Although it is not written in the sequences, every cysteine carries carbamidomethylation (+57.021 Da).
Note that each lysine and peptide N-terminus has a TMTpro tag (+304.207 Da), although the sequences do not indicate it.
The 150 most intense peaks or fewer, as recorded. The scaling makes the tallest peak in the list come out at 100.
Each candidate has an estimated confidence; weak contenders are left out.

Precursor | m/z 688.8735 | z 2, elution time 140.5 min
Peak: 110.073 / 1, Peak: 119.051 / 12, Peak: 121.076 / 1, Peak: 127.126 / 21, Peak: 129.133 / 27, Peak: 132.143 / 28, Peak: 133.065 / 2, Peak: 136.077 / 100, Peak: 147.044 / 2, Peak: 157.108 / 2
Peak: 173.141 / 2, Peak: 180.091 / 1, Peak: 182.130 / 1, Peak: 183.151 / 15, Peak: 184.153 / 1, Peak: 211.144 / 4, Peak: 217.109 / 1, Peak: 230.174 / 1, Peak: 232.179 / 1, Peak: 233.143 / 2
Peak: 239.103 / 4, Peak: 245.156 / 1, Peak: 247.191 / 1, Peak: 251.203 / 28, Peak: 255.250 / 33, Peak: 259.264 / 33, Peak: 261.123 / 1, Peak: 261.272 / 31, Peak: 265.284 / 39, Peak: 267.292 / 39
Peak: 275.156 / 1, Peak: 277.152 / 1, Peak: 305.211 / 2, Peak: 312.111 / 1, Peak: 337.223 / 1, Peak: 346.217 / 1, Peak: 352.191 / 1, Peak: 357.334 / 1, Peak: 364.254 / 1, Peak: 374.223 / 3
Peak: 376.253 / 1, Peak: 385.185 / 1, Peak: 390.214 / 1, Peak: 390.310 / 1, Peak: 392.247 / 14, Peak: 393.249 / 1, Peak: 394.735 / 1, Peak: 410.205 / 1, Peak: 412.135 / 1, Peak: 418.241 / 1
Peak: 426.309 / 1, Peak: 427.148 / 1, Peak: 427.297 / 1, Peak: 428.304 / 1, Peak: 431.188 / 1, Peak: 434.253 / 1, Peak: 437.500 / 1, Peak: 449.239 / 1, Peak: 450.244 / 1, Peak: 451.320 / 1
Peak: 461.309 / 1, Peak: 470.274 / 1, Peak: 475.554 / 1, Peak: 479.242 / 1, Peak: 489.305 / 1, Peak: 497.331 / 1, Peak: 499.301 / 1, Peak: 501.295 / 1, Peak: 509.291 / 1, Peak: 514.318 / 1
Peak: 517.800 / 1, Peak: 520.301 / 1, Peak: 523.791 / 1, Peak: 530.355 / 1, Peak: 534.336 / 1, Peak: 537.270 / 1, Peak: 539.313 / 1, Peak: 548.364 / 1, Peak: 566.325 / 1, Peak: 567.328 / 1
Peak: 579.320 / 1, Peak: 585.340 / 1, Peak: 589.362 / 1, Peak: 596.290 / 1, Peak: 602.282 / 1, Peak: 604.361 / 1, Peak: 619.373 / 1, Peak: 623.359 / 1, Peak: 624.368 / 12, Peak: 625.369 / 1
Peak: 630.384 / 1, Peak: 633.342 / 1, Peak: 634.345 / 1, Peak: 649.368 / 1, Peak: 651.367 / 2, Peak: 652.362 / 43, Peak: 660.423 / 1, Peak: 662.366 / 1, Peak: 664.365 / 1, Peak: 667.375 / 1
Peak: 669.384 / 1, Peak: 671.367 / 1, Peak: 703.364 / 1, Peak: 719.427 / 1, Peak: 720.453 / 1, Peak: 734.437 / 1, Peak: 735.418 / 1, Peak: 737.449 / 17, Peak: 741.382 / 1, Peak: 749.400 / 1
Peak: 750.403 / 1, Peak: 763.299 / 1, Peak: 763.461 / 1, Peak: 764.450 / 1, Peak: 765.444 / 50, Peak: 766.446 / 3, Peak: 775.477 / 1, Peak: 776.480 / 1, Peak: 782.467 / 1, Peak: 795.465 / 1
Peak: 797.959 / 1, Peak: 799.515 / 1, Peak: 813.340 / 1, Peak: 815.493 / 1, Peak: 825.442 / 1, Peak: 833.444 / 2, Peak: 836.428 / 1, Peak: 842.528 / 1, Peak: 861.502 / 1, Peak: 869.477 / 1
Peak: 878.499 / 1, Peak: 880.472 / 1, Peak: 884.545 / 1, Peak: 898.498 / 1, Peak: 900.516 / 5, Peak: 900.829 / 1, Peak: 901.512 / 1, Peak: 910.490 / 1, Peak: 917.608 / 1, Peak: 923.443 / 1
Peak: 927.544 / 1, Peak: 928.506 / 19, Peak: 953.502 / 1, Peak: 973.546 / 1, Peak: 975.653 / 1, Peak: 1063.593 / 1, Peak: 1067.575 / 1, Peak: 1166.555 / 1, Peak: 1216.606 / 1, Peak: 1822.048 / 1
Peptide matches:
1) SPYLYPLYG 0.98
Formula: C62[13C]7H98N10[15N]2O17
Calculated monoisotopic mass: 1375.7348 Da
Matched intensity: 56%
Cleavages seen: 7 of 8
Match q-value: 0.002
Cleavage: one end was not made by the enzyme
Peak assignments: 127.13 -> reporter ion; 129.13 -> reporter ion; 132.14 -> reporter ion; 136.08 -> immonium Y; 183.15 -> internal PL-CO; 184.15 -> internal PL-CO isotope; 211.14 -> internal PL; 239.10 -> y2; 261.12 -> internal PY; 277.15 -> internal YL; 352.19 -> y3; 364.25 -> a1; 392.25 -> b1; 393.25 -> b1 isotope; 449.24 -> y4; 450.24 -> y4 isotope; 461.31 -> a2; 489.31 -> b2; 537.27 -> internal PYLY; 624.37 -> a3; 625.37 -> a3 isotope; 652.36 -> b3; 737.45 -> a4; 765.44 -> b4; 766.45 -> b4 isotope; 900.52 -> a5; 901.51 -> a5 isotope; 910.49 -> b5-H2O; 928.51 -> b5

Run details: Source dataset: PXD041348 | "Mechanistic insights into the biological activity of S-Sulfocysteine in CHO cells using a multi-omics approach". Origin (species): Cricetulus griseus. Conditions of this sample: run type: fraction series; strain: CHO-K1 GS; material: cells; extract: tryptic peptides, high pH reversed-phase fraction; fraction: fraction 3. Proteolytic enzyme: trypsin. For these measurements the instrument was timsTOF Pro.